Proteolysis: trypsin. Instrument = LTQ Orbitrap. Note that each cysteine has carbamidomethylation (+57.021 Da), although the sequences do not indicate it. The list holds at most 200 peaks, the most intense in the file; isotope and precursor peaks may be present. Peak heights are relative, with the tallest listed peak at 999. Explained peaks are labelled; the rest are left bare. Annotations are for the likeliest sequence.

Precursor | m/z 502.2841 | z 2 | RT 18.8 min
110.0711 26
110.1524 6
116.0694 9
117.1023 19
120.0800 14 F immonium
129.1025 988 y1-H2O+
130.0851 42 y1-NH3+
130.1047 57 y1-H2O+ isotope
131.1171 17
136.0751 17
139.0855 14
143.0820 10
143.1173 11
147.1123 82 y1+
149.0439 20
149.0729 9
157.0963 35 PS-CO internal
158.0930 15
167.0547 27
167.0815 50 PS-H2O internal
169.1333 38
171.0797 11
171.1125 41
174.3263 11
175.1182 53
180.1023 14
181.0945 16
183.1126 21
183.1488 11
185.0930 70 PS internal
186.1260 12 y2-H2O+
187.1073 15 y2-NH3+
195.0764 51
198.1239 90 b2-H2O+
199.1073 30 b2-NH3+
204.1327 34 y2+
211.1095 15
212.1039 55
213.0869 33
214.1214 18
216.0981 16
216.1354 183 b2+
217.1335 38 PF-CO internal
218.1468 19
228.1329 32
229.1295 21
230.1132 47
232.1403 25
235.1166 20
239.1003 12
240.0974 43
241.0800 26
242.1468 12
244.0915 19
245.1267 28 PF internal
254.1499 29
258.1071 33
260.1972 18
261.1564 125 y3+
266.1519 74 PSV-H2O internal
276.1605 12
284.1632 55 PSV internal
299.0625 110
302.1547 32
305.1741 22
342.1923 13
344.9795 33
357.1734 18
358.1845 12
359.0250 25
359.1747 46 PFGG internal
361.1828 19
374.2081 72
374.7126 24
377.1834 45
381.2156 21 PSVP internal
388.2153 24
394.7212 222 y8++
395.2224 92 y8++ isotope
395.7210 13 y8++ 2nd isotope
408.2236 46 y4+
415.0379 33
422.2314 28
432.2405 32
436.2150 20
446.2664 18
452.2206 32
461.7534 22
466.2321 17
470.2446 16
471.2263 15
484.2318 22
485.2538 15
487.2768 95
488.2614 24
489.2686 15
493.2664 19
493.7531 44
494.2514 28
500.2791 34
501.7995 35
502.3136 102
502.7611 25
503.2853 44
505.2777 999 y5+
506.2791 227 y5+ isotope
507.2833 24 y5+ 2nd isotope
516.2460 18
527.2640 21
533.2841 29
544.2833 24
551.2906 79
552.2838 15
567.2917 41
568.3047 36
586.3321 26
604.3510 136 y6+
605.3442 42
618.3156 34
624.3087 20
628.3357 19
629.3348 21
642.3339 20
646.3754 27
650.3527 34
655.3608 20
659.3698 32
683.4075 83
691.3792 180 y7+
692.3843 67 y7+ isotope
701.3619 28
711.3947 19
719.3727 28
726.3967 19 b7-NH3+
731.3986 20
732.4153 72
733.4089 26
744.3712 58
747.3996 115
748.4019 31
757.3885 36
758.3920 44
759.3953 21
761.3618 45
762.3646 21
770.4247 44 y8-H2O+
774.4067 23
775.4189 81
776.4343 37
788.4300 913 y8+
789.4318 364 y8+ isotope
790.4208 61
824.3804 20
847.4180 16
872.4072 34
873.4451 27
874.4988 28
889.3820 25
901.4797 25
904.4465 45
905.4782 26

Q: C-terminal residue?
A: K = lysine.

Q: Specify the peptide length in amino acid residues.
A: It contains 10 residues.

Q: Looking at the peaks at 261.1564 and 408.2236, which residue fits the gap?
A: The observed gap, 147.0672, agrees with the residue mass of phenylalanine (F), 147.0684.

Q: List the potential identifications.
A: SKPSVPFGGK
Probability: 99%

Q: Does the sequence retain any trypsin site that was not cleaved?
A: Missed sites: 0.